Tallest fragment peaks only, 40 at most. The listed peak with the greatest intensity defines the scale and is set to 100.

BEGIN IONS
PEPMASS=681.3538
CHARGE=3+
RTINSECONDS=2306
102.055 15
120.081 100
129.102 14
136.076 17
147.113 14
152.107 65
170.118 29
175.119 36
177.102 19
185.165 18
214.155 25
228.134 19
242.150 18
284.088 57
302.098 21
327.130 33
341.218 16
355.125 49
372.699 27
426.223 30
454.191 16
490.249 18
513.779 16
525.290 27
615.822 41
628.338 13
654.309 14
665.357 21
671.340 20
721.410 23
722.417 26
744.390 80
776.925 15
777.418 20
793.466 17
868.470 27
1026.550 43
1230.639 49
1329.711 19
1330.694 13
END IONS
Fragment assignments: {"175.12": "y(1)", "426.22": "y(3)", "525.29": "y(4)", "721.41": "y(5)", "868.47": "y(6)", "1026.55": "y(8)", "513.78": "y(8)++", "1230.64": "y(10)", "615.82": "y(10)++", "1329.71": "y(11)", "665.36": "y(11)++", "302.10": "b(3)", "776.93": "y(13)-H2O++", "777.42": "y(13)-NH3++", "284.09": "b(3)-H2O", "355.13": "b(4)-H2O", "454.19": "b(5)-H2O", "102.06": "a(1)", "214.16": "internal QL-CO", "228.13": "internal VQ", "242.15": "internal QL", "341.22": "internal VQL", "120.08": "immonium F"}
Top hit: EGDAVQLVGFGTFK[Crotonyl]VNHR, 99%
Modified residues: crotonylation on K14; Chemical formula: C92H140N26O27; Calculated mass: 2041.0381 Da; Bonds covered: 9 of 17; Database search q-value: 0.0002; Protein match: DNA-binding protein HU-alpha (hupA, P0ACF2); Location: 38-55; Taxon: Escherichia coli; Precursor neutral mass: 2041.040 Da

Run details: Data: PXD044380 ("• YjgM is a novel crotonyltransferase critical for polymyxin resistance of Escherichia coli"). The sample was taken from Escherichia coli. Sample conditions: material: whole-cell protein; genotype: wild type; extract: crotonyl-lysine peptide enrichment. Digestion of the proteins employed trypsin. Instrument used: Q Exactive. Fragmentation used: HCD.